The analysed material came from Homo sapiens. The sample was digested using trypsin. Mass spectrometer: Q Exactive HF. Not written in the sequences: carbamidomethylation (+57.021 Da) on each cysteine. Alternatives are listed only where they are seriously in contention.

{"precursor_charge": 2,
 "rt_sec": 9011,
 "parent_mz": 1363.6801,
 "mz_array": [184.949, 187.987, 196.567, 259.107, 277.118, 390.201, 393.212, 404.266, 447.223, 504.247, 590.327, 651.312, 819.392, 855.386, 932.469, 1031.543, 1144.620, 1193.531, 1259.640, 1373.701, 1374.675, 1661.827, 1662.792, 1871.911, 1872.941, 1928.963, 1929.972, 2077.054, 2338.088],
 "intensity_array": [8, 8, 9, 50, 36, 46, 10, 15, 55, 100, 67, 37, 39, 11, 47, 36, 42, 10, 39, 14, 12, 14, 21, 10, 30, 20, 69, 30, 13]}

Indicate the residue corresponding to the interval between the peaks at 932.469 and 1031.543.
The gap is 99.074, which matches valine (V), residue mass 99.068.

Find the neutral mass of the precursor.
With 1.00728 as the proton mass, (m/z − 1.00728) × 2 = 2725.346 Da.

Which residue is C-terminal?
Lysine [K].

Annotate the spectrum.
404.266: y3 +TRK
590.327: y5 +GE
819.392: y7 +ND
932.469: y8 +L
1031.543: y9 +V
1144.620: y10 +I
1259.640: y11 +D
1661.827: y14 +CEI
1928.963: y17 +GPI
277.118: b2 +[+42.0106]-SF
390.201: b3 +L
447.223: b4 +G
504.247: b5 +G
651.312: b6 +F
259.107: b2-18

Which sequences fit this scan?
[+42.0106]-SFLGGFFGPICEIDIVLNDGETRK - very strong, 99%